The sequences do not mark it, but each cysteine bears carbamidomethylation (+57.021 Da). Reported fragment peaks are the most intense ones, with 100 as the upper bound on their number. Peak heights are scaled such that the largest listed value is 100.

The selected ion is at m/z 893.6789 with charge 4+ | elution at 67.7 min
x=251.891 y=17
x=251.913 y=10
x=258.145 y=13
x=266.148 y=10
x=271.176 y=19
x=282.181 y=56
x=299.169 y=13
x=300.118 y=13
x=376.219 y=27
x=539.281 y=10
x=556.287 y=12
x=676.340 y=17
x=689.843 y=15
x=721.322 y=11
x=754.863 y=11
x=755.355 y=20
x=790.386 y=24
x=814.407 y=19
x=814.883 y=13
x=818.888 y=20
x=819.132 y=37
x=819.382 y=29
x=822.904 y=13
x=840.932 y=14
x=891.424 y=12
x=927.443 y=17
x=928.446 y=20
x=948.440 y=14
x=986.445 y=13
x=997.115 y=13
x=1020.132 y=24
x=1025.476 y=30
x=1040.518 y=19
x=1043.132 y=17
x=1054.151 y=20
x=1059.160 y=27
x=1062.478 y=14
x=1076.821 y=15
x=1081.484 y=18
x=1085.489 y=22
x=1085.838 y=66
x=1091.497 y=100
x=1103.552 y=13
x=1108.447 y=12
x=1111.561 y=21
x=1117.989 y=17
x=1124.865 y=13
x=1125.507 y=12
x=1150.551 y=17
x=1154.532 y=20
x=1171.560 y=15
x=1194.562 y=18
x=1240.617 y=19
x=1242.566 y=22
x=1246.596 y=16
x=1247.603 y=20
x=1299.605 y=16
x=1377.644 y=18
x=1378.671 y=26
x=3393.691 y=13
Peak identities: no assignments
What it could be: no peptide assigned
Neutral mass: 3570.686 Da

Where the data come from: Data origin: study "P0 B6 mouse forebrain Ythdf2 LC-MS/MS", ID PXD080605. The sample originates from Mus musculus. Forebrain lysate co-immunoprecipitated with Ythdf2 antibody or IgG on Protein A/G Dynabeads; SDS-PAGE, in-gel reduction, alkylation and trypsin/Lys-C digestion; C18 cleanup; nanoLC (PepMap C18, 50 cm) on a Q Exactive Plus. Recorded for this sample: strain: C57BL/6; material: forebrain; time: postnatal day 0; genotype: wild type; treatment: Ythdf2 antibody pull-down; extract: co-immunoprecipitation, in-gel digest. The enzyme used for digestion was trypsin. MS/MS on Q Exactive Plus, fragmentation by HCD.